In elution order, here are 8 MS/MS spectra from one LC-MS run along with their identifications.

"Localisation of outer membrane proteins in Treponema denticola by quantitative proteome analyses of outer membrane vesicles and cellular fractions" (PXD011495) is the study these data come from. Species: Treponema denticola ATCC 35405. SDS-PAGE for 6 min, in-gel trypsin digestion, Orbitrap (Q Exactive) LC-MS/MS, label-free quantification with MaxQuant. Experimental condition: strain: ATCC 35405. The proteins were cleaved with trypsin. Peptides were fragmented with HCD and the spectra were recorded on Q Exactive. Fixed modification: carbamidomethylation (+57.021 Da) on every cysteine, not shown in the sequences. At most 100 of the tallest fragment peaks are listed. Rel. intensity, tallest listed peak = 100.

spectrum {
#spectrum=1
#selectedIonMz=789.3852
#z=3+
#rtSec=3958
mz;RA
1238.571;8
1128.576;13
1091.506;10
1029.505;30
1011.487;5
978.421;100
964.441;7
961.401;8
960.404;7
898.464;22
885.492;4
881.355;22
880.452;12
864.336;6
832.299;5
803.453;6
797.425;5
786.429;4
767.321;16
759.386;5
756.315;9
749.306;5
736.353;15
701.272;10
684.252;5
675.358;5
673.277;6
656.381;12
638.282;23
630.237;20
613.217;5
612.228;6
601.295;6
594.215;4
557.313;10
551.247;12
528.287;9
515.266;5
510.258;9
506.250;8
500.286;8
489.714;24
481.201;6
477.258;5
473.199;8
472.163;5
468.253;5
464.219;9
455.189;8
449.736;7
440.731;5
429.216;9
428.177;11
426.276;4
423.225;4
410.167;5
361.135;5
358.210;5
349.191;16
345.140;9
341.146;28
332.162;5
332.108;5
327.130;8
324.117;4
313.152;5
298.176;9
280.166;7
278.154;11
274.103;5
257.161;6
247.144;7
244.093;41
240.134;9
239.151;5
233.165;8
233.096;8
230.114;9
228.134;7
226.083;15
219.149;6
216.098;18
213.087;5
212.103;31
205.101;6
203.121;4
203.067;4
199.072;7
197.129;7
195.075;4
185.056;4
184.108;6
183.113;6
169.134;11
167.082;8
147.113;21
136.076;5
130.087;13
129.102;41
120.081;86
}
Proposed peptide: NETQKPVTMVFLPNESSDAMK (high)
Modified residues: none | Intensity explained: 75% | Observed mass: 2365.134 Da
Labelled peaks: 978.421 is y(9)+ | 120.081 is Imm-F | 244.093 is b(2)+ | 129.102 is y(1)-H2O+ | 212.103 is PN internal | 1029.505 is b(9)+ | 341.146 is PNE internal | 489.714 is y(9)++ | 638.282 is y(6)+ | 898.464 is b(8)+ | 147.113 is y(1)+ | 630.237 is PNESSD internal | 216.098 is a(2)+ | 349.191 is y(3)+ | 767.321 is y(7)+ | 226.083 is b(2)-H2O+ | 130.087 is y(1)-NH3+ | 1128.576 is b(10)+ | 551.247 is y(5)+ | 880.452 is b(8)-H2O+ | 169.134 is PV-CO internal | 278.154 is y(2)+ | 428.177 is PNES internal | 1091.506 is y(10)+ | 528.287 is PVTMV internal | 464.219 is y(4)+ | 345.140 is b(3)+ | 230.114 is TQ internal | 429.216 is PVTM internal | 298.176 is PVT internal | 961.401 is y(9)-NH3+ | 473.199 is b(4)+ | 327.130 is b(3)-H2O+ | 455.189 is b(4)-H2O+ | 1238.571 is y(11)+ | 233.096 is TM internal | 506.250 is b(9)-H2O++ | 960.404 is y(9)-H2O+ | 197.129 is PV internal | 449.736 is b(8)++ | 247.144 is VF internal | 280.166 is PVT-H2O internal | 257.161 is QK internal | 219.149 is VF-CO internal | 601.295 is b(5)+ | 864.336 is y(8)-NH3+ | 481.201 is y(9)-NH3++ | 184.108 is PN-CO internal | 205.101 is TM-CO internal | 274.103 is SDA internal | 440.731 is b(8)-H2O++ | 361.135 is SSDA internal | 675.358 is PVTMVF internal | 332.162 is y(3)-NH3+ | 358.210 is TQK internal | 185.056 is SD-H2O internal | 203.067 is SD internal

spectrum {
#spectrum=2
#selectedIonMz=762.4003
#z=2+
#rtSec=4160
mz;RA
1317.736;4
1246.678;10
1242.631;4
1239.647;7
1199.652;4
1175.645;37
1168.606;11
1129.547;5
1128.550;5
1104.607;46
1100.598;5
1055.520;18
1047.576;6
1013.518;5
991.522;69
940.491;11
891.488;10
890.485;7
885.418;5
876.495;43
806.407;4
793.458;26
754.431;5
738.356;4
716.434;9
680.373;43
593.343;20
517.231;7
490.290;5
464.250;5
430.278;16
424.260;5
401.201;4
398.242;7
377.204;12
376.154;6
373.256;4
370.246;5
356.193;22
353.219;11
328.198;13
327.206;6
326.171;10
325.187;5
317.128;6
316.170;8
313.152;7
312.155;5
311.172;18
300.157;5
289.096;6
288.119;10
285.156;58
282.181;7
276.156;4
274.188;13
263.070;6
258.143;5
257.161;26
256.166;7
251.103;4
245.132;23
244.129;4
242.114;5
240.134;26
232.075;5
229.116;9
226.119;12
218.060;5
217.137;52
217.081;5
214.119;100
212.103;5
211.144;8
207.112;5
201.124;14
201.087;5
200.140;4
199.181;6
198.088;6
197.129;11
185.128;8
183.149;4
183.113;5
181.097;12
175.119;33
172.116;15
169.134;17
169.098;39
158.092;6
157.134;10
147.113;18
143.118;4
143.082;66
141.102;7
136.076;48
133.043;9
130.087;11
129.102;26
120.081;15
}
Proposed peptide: AAAAALDM[Oxidation]LSYGVVR (high)
Modified residues: oxidation on M8 | Intensity explained: 54% | Observed mass: 1522.786 Da
Labelled peaks: 214.119 is b(3)+ | 991.522 is y(9)-CH4SO+ | 143.082 is b(2)+ | 285.156 is b(4)+ | 136.076 is Imm-Y | 1104.607 is y(10)-CH4SO+ | 876.495 is y(8)-CH4SO+ | 680.373 is y(6)+ | 1175.645 is y(11)-CH4SO+ | 175.119 is y(1)+ | 257.161 is y(2)-NH3+ | 793.458 is y(7)+ | 356.193 is b(5)+ | 593.343 is y(5)+ | 1055.520 is y(9)+ | 430.278 is y(4)+ | 328.198 is a(5)+ | 274.188 is y(2)+ | 940.491 is y(8)+ | 1168.606 is y(10)+ | 1246.678 is y(12)-CH4SO+ | 1239.647 is y(11)+ | 256.166 is AAL internal | 327.206 is AAAL internal | 376.154 is LDM[Oxidation] internal | 158.092 is y(1)-NH3+ | 300.157 is ALD internal | 373.256 is y(3)+
Probably co-isolated: YCQNSYLLIDKFNNYTAR/3 at m/z 761.70, with 738.356 is y(6)+ | 885.418 is y(7)+ | 1013.518 is y(8)+ | 1128.550 is y(9)+

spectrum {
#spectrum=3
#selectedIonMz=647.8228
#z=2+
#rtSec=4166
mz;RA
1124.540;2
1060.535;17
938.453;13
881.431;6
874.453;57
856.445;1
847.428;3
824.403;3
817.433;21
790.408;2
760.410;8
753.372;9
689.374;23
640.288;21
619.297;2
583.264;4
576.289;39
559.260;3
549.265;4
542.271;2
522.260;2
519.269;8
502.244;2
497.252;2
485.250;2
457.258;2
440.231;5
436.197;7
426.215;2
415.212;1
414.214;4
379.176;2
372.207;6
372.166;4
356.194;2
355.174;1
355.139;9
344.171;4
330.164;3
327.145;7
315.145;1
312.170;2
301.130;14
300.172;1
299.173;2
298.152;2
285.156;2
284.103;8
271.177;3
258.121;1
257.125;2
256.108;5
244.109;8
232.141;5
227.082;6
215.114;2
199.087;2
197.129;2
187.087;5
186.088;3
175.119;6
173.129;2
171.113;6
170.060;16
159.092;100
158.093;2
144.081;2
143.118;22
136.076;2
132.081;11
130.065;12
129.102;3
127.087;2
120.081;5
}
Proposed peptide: AVWGGALGFGM[Oxidation]GR (high)
Modified residues: oxidation on M11 | Intensity explained: 72% | Observed mass: 1293.631 Da
Labelled peaks: 159.092 is Imm-W | 874.453 is y(10)-CH4SO+ | 576.289 is y(6)-CH4SO+ | 689.374 is y(7)-CH4SO+ | 143.118 is a(2)+ | 640.288 is y(6)+ | 817.433 is y(9)-CH4SO+ | 1060.535 is y(11)-CH4SO+ | 301.130 is WGG internal | 938.453 is y(10)+ | 753.372 is y(7)+ | 760.410 is y(8)-CH4SO+ | 519.269 is y(5)-CH4SO+ | 436.197 is y(4)+ | 171.113 is b(2)+ | 881.431 is y(9)+ | 175.119 is y(1)+ | 120.081 is Imm-F | 232.141 is y(2)+ | 372.166 is WGGA internal | 414.214 is b(4)+ | 583.264 is y(5)+ | 186.088 is GGA internal | 824.403 is y(8)+ | 542.271 is b(6)+ | 158.093 is y(1)-NH3+ | 1124.540 is y(11)+ | 215.114 is y(2)-NH3+ | 299.173 is GGAL internal | 379.176 is y(3)+

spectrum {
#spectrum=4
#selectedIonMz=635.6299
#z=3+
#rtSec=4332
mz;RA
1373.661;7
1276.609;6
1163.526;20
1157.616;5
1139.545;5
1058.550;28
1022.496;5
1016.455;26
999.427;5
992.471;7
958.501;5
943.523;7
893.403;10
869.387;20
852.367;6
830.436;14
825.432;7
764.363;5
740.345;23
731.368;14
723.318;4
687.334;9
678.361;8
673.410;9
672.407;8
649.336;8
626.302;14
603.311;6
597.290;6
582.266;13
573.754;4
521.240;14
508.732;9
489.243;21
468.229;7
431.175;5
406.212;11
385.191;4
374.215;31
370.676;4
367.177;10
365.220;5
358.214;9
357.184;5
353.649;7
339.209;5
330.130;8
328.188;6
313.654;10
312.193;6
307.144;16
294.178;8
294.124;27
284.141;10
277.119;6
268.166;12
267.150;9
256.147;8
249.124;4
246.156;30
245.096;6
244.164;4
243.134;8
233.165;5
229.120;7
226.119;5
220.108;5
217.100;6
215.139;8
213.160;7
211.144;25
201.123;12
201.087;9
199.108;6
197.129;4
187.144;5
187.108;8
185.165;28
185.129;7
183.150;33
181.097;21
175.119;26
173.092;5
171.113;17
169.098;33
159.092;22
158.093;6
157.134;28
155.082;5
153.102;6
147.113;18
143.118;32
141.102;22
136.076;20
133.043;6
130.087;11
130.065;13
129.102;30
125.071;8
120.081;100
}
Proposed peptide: M[Oxidation]PWTPLFFENHDQAR (high)
Modified residues: oxidation on M1 | Intensity explained: 40% | Observed mass: 1903.868 Da
Labelled peaks: 120.081 is Imm-F | 374.215 is y(3)+ | 246.156 is y(2)+ | 175.119 is y(1)+ | 1016.455 is y(8)+ | 740.345 is y(6)+ | 159.092 is Imm-W | 181.097 is b(2)-CH4SO+ | 489.243 is y(4)+ | 869.387 is y(7)+ | 1163.526 is y(9)+ | 626.302 is y(5)+ | 582.266 is y(9)++ | 367.177 is b(3)-CH4SO+ | 313.654 is y(5)++ | 358.214 is PLF internal | 687.334 is y(11)++ | 508.732 is y(8)++ | 678.361 is b(6)-CH4SO+ | 1373.661 is y(11)+ | 825.432 is b(7)-CH4SO+ | 245.096 is b(2)+ | 158.093 is y(1)-NH3+ | 312.193 is TPL internal | 1276.609 is y(10)+ | 217.100 is a(2)+ | 852.367 is y(7)-NH3+ | 431.175 is b(3)+ | 999.427 is y(8)-NH3+ | 573.754 is y(9)-NH3++ | 723.318 is y(6)-NH3+ | 385.191 is PWT internal | 370.676 is y(6)++

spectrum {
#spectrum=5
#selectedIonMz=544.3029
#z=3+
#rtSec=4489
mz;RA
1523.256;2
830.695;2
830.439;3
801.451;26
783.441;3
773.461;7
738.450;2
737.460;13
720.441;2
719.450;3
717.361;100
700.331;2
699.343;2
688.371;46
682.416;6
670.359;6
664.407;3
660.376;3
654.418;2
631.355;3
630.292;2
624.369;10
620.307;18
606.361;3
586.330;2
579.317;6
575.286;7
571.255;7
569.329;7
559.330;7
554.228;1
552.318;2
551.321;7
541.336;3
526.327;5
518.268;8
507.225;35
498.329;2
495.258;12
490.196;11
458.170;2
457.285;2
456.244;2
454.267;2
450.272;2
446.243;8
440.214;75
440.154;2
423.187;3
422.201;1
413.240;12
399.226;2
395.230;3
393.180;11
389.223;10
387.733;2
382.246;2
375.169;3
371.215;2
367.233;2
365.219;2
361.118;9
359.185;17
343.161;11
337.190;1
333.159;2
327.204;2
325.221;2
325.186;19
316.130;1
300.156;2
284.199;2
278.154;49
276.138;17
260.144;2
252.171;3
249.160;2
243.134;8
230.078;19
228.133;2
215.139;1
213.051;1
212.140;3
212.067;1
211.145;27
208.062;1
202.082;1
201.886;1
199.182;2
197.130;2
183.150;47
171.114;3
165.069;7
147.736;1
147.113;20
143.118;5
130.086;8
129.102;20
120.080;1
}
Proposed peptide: M[Oxidation]KLELGIIPINDMK (high)
Modified residues: oxidation on M1 | Intensity explained: 82% | Observed mass: 1629.887 Da
Labelled peaks: 717.361 is y(6)+ | 440.214 is PIND internal | 278.154 is y(2)+ | 183.150 is IP-CO internal | 688.371 is b(6)+ | 507.225 is y(4)+ | 211.145 is IP internal | 801.451 is b(7)+ | 129.102 is y(1)-H2O+ | 147.113 is y(1)+ | 325.186 is PIN internal | 230.078 is ND internal | 620.307 is y(5)+ | 359.185 is y(6)++ | 276.138 is b(2)+ | 737.460 is b(7)-CH4SO+ | 413.240 is LELG internal | 343.161 is IND internal | 490.196 is y(4)-NH3+ | 393.180 is y(3)+ | 389.223 is b(3)+ | 624.369 is b(6)-CH4SO+ | 361.118 is NDM internal | 130.086 is y(1)-NH3+ | 243.134 is LE internal | 518.268 is b(4)+ | 773.461 is a(7)+ | 571.255 is PINDM internal | 670.359 is b(6)-H2O+ | 143.118 is LG-CO internal | 212.140 is b(2)-CH4SO+ | 830.439 is y(7)+ | 631.355 is b(5)+ | 660.376 is a(6)+ | 783.441 is b(7)-H2O+ | 375.169 is y(3)-H2O+ | 171.114 is LG internal | 700.331 is y(6)-NH3+ | 228.133 is IN internal | 454.267 is b(4)-CH4SO+ | 260.144 is y(2)-H2O+ | 300.156 is ELG internal | 699.343 is y(6)-H2O+ | 284.199 is LGI internal | 371.215 is b(3)-H2O+ | 215.139 is LE-CO internal | 202.082 is ND-CO internal

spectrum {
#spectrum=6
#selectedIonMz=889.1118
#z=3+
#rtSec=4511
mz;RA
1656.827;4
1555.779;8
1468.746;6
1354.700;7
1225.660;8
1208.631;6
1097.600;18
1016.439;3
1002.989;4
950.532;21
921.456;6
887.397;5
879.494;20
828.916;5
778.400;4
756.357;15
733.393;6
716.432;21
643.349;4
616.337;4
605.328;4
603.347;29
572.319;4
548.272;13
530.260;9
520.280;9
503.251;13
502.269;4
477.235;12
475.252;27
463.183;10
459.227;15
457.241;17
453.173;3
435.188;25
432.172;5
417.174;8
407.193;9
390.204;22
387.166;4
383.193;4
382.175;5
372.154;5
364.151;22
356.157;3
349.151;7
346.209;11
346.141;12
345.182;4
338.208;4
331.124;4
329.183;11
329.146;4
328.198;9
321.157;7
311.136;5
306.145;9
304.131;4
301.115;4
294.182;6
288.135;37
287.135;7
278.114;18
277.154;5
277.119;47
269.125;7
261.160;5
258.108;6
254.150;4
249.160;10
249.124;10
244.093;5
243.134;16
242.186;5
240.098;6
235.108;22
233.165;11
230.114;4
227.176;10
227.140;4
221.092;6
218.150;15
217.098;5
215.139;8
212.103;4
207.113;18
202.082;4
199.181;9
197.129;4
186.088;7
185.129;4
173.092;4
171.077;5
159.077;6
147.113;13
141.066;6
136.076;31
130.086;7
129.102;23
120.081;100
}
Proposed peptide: ASFELLYGGATSNEQFAYLKEQAK (high)
Modified residues: none | Intensity explained: 84% | Observed mass: 2664.314 Da
Labelled peaks: 120.081 is Imm-F | 277.119 is FE internal | 288.135 is b(3)-H2O+ | 136.076 is Imm-Y | 603.347 is y(5)+ | 475.252 is y(4)+ | 435.188 is b(4)+ | 129.102 is y(1)-H2O+ | 390.204 is FEL internal | 235.108 is SF internal | 364.151 is SFE internal | 716.432 is y(6)+ | 950.532 is y(8)+ | 879.494 is y(7)+ | 1097.600 is y(9)+ | 207.113 is SF-CO internal | 278.114 is YGG internal | 457.241 is y(4)-H2O+ | 243.134 is EL internal | 218.150 is y(2)+ | 548.272 is b(5)+ | 147.113 is y(1)+ | 477.235 is SFEL internal | 346.141 is SFE-H2O internal | 329.183 is y(3)-NH3+ | 346.209 is y(3)+ | 249.124 is FE-CO internal | 249.160 is LY-CO internal | 227.176 is LL internal | 530.260 is b(5)-H2O+ | 328.198 is y(3)-H2O+ | 520.280 is a(5)+ | 306.145 is b(3)+ | 407.193 is a(4)+ | 199.181 is LL-CO internal | 417.174 is b(4)-H2O+ | 1555.779 is y(13)+ | 215.139 is EL-CO internal | 1225.660 is y(10)+ | 186.088 is GGA internal | 287.135 is GGAT internal | 1354.700 is y(11)+ | 130.086 is y(1)-NH3+ | 349.151 is YGGA internal | 1208.631 is y(10)-NH3+ | 258.108 is EQ internal | 221.092 is YG internal | 159.077 is b(2)+ | 141.066 is b(2)-H2O+ | 1468.746 is y(12)+ | 240.098 is EQ-H2O internal | 921.456 is y(17)++ | 382.175 is FAY internal | 242.186 is LK internal | 372.154 is NEQ internal | 432.172 is TSNE internal | 277.154 is LY internal | 311.136 is EQA-H2O internal | 244.093 is NE internal | 217.098 is SF-H2O internal | 828.916 is y(14)++ | 1002.989 is y(18)++ | 202.082 is SN internal | 331.124 is SNE internal | 173.092 is AT internal | 1656.827 is y(14)+ | 230.114 is GAT internal | 212.103 is GAT-H2O internal | 643.349 is b(6)-H2O+ | 329.146 is EQA internal

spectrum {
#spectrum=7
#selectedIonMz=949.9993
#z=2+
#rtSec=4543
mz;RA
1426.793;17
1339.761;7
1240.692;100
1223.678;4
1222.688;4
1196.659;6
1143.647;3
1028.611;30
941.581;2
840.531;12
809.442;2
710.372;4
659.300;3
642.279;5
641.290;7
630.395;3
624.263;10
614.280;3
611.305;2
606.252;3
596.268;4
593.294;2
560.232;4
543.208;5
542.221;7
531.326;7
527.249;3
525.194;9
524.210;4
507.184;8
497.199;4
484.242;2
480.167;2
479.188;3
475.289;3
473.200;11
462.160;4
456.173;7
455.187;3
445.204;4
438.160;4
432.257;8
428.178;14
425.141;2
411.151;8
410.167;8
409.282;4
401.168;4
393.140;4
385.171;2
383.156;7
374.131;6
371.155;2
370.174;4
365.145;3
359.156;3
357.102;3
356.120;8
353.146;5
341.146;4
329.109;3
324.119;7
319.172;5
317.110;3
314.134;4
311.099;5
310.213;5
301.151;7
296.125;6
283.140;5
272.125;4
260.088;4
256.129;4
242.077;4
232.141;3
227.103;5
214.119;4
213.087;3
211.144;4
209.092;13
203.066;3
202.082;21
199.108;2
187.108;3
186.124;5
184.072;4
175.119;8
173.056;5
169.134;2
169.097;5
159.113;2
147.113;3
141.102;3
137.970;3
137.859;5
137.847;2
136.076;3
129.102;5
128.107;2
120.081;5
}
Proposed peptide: GDSNVSVPDSTPLVVLSGR (high)
Modified residues: none | Intensity explained: 62% | Observed mass: 1897.984 Da
Labelled peaks: 1240.692 is y(12)+ | 1028.611 is y(10)+ | 202.082 is SN internal | 1426.793 is y(14)+ | 840.531 is y(8)+ | 473.200 is b(5)+ | 175.119 is y(1)+ | 356.120 is b(4)-H2O+ | 432.257 is y(4)+ | 531.326 is y(5)+ | 456.173 is b(5)-NH3+ | 641.290 is b(7)-H2O+ | 1339.761 is y(13)+ | 301.151 is SNV internal | 542.221 is b(6)-H2O+ | 374.131 is b(4)+ | 310.213 is PLV internal | 543.208 is b(6)-NH3+ | 283.140 is SNV-H2O internal | 173.056 is b(2)+ | 319.172 is y(3)+ | 186.124 is NV-CO internal | 169.097 is VS-H2O internal | 642.279 is b(7)-NH3+ | 214.119 is NV internal | 260.088 is b(3)+ | 409.282 is PLVV internal | 184.072 is SN-H2O internal | 242.077 is b(3)-H2O+ | 560.232 is b(6)+ | 211.144 is PL internal | 1222.688 is y(12)-H2O+ | 401.168 is PDST internal | 445.204 is a(5)+ | 357.102 is b(4)-NH3+ | 659.300 is b(7)+ | 187.108 is VS internal | 213.087 is PD internal | 232.141 is y(2)+ | 455.187 is b(5)-H2O+ | 1143.647 is y(11)+ | 630.395 is y(6)+ | 203.066 is DS internal | 317.110 is DSN internal | 159.113 is VS-CO internal | 941.581 is y(9)+ | 611.305 is PDSTPL internal | 199.108 is TP internal

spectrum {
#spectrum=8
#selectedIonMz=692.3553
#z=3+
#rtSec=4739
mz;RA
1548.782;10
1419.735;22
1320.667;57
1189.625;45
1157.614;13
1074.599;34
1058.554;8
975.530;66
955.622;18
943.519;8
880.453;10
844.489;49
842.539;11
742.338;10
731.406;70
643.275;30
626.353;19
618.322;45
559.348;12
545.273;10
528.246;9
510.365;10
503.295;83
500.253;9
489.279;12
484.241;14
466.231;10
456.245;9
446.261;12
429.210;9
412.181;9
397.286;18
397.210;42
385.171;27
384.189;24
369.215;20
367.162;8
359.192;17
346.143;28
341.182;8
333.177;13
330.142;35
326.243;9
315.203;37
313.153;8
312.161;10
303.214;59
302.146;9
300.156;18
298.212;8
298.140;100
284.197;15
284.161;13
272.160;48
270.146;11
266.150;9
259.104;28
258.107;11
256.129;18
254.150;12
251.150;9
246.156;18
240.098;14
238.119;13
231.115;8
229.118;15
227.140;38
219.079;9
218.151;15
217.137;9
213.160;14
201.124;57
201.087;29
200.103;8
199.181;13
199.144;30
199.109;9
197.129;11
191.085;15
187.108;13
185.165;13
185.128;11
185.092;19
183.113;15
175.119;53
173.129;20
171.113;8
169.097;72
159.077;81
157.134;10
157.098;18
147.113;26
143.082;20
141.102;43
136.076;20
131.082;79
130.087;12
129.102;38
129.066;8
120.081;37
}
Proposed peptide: SALSPAEVMDVMILDAEKR (high)
Modified residues: none | Intensity explained: 49% | Observed mass: 2074.044 Da
Labelled peaks: 298.140 is PAE internal | 503.295 is y(4)+ | 159.077 is b(2)+ | 131.082 is a(2)+ | 731.406 is y(6)+ | 975.530 is y(8)+ | 303.214 is y(2)+ | 1320.667 is y(11)+ | 175.119 is y(1)+ | 844.489 is y(7)+ | 272.160 is b(3)+ | 618.322 is y(5)+ | 1189.625 is y(10)+ | 397.210 is PAEV internal | 1074.599 is y(9)+ | 643.275 is PAEVMD internal | 346.143 is VMD internal | 385.171 is SPAE internal | 1419.735 is y(12)+ | 369.215 is ALSP internal | 256.129 is SPA internal | 300.156 is AEV internal | 359.192 is b(4)+ | 238.119 is SPA-H2O internal | 254.150 is b(3)-H2O+ | 1548.782 is y(13)+ | 528.246 is PAEVM internal | 456.245 is b(5)+ | 341.182 is b(4)-H2O+